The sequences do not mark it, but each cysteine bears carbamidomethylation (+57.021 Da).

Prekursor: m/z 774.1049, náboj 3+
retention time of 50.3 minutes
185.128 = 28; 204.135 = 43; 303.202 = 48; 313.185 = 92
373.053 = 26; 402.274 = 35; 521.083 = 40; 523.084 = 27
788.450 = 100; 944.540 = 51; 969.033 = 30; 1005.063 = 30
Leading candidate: ALQAPIRQIAENAGVEGSIVVGK
How sure: 90%
Mods: none | Formula: C101H174N30O32 | Calculated mass: 2319.2910 Da | Precursor mass error: +0.8 ppm | Matched intensity: 78% | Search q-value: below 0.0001 | Taxon: Caulobacter vibrioides | Measured neutral mass: 2319.293 Da | Stretches of unproven order: A1-L2, P5-A13, G14-V15, E16-I19, G22-K23
Peaks accounted for:
185.128 = 28 b2; 204.135 = 43 y2; 303.202 = 48 y3; 313.185 = 92 b3
373.053 = 26 ?; 402.274 = 35 y4; 521.083 = 40 ?; 523.084 = 27 ?
788.450 = 100 y8; 944.540 = 51 y10; 969.033 = 30 y19(2+); 1005.063 = 30 ?

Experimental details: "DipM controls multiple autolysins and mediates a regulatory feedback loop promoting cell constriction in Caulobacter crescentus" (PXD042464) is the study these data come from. Sample origin: Caulobacter vibrioides. Sample details: strain: NA1000 derivative; material: cells; extract: anti-FLAG co-immunoprecipitation after formaldehyde crosslinking. The protease used was trypsin. The fragmentation method was HCD, and the measurements were made on Q Exactive Plus.